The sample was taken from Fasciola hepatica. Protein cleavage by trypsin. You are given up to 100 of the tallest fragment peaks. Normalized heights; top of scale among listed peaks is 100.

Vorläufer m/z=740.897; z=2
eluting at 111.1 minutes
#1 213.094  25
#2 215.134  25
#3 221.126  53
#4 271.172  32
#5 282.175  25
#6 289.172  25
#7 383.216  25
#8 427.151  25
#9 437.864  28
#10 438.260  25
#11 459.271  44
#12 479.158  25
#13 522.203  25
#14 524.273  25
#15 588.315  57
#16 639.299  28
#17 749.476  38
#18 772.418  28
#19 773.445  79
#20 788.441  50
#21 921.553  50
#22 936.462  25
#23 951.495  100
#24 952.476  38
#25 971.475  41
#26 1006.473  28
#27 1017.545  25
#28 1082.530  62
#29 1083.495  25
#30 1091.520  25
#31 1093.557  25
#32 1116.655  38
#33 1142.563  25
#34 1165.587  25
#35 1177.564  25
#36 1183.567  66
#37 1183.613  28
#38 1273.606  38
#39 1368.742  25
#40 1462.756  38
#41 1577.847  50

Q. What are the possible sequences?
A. {"LALTMYTVELGNR": 0.99}

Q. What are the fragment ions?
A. 951.495 -> y(8); 1183.567 -> y(10); 1082.530 -> y(9); 588.315 -> y(5); 788.441 -> y(7); 459.271 -> y(4); 1165.587 -> y(10)-H2O

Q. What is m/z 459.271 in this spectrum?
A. The ion y(4) gives the peak at m/z 459.271; it corresponds to the last 4 residues (LGNR), charge 1+.

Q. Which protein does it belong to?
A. Retinol dehydrogenase 12 (D915_007734, A0A4E0RYM6), residues 225 to 237.

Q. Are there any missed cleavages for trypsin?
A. No missed cleavages.

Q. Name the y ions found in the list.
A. y4, y5, y7, y8, y9 and y10.